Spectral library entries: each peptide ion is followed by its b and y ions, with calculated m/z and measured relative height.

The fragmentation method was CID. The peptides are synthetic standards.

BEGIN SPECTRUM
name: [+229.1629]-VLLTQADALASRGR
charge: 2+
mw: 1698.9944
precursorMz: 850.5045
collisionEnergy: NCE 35
M/Z	I(rel)	label
970.577	999	b7
730.432	969	y7
555.407	120	b3
763.449	100	b13 2+
442.323	90	b2
784.513	90	b5
329.239	80	b1
656.454	70	b4
734.938	50	b12 2+
855.550	40	b6
1041.614	40	b8
1154.698	40	b9
1225.735	40	b10
1468.869	40	b12
1145.602	30	y11
1258.686	30	y12
1525.890	30	b13
423.233	20	y8 2+
458.752	20	y9 2+
475.274	20	y4
546.311	20	y5
573.305	20	y11 2+
629.847	20	y12 2+
659.395	20	y6
686.389	20	y13 2+
916.496	20	y9
1044.554	20	y10
1371.770	20	y13
845.459	10	y8
END SPECTRUM

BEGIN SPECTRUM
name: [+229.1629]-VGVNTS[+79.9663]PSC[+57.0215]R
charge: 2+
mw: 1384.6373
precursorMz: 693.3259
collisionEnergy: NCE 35
M/Z	I(rel)	label
519.234	999	y4
599.371	350	b4
1211.533	70	b9
485.328	60	b3
700.419	60	b5
329.239	50	b1
787.280	50	y6
335.150	40	y2
1057.413	40	y9
386.260	30	b2
394.144	20	y6 2+
422.182	20	y3
500.700	20	y8 2+
867.417	20	b6
901.323	20	y7
END SPECTRUM

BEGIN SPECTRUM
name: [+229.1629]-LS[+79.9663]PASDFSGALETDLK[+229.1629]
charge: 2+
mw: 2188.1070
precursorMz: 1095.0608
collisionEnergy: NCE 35
M/Z	I(rel)	label
1309.720	999	y10
1679.869	949	y14
489.360	799	y2
376.276	569	y1
1027.470	539	b7
880.401	509	b6
947.561	450	y6
1018.598	400	y7
1075.620	340	y8
1162.652	330	y9
834.477	270	y5
1511.779	270	y12
705.434	240	y4
1424.747	230	y11
1700.762	220	b14
510.253	210	b2
923.937	210	y15 2+
840.438	180	y14 2+
1114.502	160	b8
678.343	150	b4
604.387	130	y3
791.912	130	y13 2+
1355.645	130	b11
756.393	120	y12 2+
765.375	120	b5
1171.523	120	b9
1242.561	120	b10
1484.687	120	b12
1813.846	100	b15
343.254	90	b1
655.364	60	y10 2+
712.877	60	y11 2+
581.829	50	y9 2+
607.305	50	b3
1582.816	50	y13
538.313	30	y8 2+
1585.735	30	b13
1846.867	30	y15
END SPECTRUM

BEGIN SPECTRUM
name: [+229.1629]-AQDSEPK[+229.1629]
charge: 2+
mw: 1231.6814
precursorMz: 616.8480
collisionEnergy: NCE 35
M/Z	I(rel)	label
544.293	999	b3
473.328	949	y2
689.403	769	y4
760.367	549	b5
301.207	100	b1
932.489	100	y6
804.430	90	y5
429.266	80	b2
631.325	70	b4
376.276	60	y1
602.371	50	y3
857.420	20	b6
END SPECTRUM

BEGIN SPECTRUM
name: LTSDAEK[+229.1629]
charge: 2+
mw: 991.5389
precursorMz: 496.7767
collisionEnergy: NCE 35
M/Z	I(rel)	label
376.276	999	y1
488.235	739	b5
505.318	619	y2
778.414	559	y5
617.278	300	b6
576.355	290	y3
440.235	250	y6 2+
389.711	240	y5 2+
691.382	230	y4
417.198	190	b4
215.139	140	b2
346.195	30	y4 2+
879.462	30	y6
302.171	10	b3
END SPECTRUM

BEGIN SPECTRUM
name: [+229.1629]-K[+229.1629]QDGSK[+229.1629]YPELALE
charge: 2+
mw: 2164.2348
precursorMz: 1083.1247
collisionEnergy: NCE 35
M/Z	I(rel)	label
830.514	999	b3
860.995	989	b9 2+
1009.598	989	b12 2+
953.056	849	b11 2+
917.538	819	b10 2+
1335.736	579	y10
747.948	420	b7 2+
1494.888	220	b7
666.416	160	b6 2+
587.428	100	b1
1331.825	90	b6
671.361	60	y6
715.487	60	b2
834.424	50	y7
974.567	40	b5
1191.682	40	y8
1450.763	40	y11
574.308	30	y5
796.474	30	b8 2+
1578.821	30	y12
725.885	20	y11 2+
887.535	20	b4
445.266	10	y4
1278.714	10	y9
END SPECTRUM

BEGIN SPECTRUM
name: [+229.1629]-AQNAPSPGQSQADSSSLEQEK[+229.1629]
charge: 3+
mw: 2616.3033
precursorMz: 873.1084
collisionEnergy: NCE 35
M/Z	I(rel)	label
798.431	999	b6
910.447	749	y15 2+
614.346	539	b4
762.419	519	y4
633.377	450	y3
376.276	420	y1
505.318	330	y2
1002.490	290	y17 2+
861.921	280	y14 2+
962.536	220	y6
1080.564	190	b9
543.309	160	b3
769.381	120	y12 2+
1038.008	90	y18 2+
1251.627	90	y9
1049.568	80	y7
1136.600	80	y8
1366.691	80	b12
1322.664	70	y10
626.317	60	y9 2+
661.836	60	y10 2+
1167.596	50	b10
1295.654	50	b11
725.865	40	y11 2+
1481.718	40	b13
301.207	30	b1
525.287	30	y7 2+
711.399	30	b5
833.410	30	y13 2+
952.505	30	b8
1450.722	30	y11
1568.750	30	b14
429.266	20	b2
568.803	20	y8 2+
1159.059	20	y20 2+
1537.754	20	y12
1655.782	20	b15
438.255	10	y5 2+
1095.030	10	y19 2+
END SPECTRUM